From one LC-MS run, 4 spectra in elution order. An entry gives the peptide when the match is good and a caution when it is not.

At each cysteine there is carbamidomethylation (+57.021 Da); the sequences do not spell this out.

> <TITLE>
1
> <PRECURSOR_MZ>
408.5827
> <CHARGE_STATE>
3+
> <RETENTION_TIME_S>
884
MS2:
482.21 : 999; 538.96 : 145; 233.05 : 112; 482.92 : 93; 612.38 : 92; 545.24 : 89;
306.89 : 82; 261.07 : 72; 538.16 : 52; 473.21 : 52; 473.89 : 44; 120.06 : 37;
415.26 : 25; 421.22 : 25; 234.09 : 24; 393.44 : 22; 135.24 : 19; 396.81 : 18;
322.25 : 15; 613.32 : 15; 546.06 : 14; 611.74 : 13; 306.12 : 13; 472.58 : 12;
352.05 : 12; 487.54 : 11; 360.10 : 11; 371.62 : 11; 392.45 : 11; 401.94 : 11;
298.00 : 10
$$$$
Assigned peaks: no assignments
What it could be: none found
Precursor neutral mass: 1222.726 Da

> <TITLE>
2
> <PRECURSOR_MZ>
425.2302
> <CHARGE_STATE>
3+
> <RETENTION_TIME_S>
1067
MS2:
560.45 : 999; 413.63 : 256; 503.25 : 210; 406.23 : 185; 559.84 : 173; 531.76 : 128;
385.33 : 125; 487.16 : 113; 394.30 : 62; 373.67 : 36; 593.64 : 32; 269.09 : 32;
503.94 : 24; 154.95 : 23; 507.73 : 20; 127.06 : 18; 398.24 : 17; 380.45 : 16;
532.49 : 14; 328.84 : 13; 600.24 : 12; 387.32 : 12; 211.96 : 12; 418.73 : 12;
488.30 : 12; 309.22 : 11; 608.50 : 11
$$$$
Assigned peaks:
ion	m/z
y4	560.45
y7++	394.30
b4	487.16
y7-H2O++	385.33
b4 M+1	488.30
What it could be:
1. CRGIIGGK(+42.01)SQR, 0.35
2. something unlisted, 0.65
Precursor neutral mass: 1272.669 Da

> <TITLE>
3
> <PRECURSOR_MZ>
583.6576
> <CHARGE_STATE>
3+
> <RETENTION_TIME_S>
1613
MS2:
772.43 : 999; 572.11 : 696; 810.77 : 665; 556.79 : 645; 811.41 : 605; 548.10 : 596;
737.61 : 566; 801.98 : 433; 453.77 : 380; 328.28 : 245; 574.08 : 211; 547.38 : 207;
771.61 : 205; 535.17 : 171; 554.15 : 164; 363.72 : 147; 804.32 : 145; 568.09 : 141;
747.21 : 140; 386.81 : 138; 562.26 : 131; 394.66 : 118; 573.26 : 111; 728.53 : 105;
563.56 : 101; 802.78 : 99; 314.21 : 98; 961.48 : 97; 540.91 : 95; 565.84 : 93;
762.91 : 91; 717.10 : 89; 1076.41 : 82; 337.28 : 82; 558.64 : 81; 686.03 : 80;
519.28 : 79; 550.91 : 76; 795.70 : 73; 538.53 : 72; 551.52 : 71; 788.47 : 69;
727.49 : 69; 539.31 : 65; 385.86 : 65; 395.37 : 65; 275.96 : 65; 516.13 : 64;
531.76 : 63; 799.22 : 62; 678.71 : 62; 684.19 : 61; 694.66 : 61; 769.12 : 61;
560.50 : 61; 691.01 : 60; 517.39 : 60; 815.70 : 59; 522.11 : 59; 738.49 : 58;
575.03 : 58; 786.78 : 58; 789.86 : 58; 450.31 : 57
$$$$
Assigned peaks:
ion	m/z
y5++	337.28
y6	788.47
y6++	394.66
y12++	737.61
y13++	810.77
b8	961.48
b9	1076.41
b13++	801.98
y12-H2O++	728.53
b13+++ or y13-H2O+++	535.17
What it could be:
1. KFTQVLEDDEKIRK, 0.45
2. something unlisted, 0.55
Precursor neutral mass: 1747.951 Da

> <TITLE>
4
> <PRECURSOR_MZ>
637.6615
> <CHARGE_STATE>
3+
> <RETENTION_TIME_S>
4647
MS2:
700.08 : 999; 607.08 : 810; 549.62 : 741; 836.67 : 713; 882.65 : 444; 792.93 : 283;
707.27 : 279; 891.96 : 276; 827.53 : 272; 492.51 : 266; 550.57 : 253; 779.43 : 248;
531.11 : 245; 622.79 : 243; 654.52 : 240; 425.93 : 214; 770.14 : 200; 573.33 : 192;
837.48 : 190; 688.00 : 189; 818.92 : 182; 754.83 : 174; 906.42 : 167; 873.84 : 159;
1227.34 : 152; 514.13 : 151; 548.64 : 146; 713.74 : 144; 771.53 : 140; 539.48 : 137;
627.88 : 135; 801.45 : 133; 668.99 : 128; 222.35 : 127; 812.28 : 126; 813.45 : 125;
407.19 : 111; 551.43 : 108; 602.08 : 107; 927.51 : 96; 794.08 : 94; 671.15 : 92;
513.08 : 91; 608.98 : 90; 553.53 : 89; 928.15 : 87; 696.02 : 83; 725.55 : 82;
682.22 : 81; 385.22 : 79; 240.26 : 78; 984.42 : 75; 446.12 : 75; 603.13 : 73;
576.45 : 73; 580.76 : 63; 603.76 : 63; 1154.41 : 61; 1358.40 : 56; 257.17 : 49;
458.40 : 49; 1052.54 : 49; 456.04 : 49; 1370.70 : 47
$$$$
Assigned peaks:
ion	m/z
y4	553.53
y7	927.51
y8++	514.13
y9++	549.62
y10++	607.08
y11++	700.08
y12++	792.93
y13++	836.67
b2	240.26
b4	513.08
b4++	257.17
b8	984.42
b11	1358.40
b14++	882.65
y13-H2O++	827.53
b5-NH3	682.22
What it could be:
1. (-17.03)-QKSWWDAVCTLIHRK, 0.95
Elemental formula: C87H131N25O22S | Precursor neutral mass: 1909.963 Da

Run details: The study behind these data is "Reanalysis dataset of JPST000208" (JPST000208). Sample species: Homo sapiens. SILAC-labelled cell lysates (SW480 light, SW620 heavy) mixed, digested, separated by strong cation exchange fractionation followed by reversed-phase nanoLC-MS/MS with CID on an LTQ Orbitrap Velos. The sample: material: cultured cells; health: colorectal cancer; mixed cell lines: SW480 (non-metastatic) and SW620 (metastatic). For digestion, trypsin was used. The peptides were measured on LTQ Orbitrap Velos. Fragment tolerance: 0.5 m/z.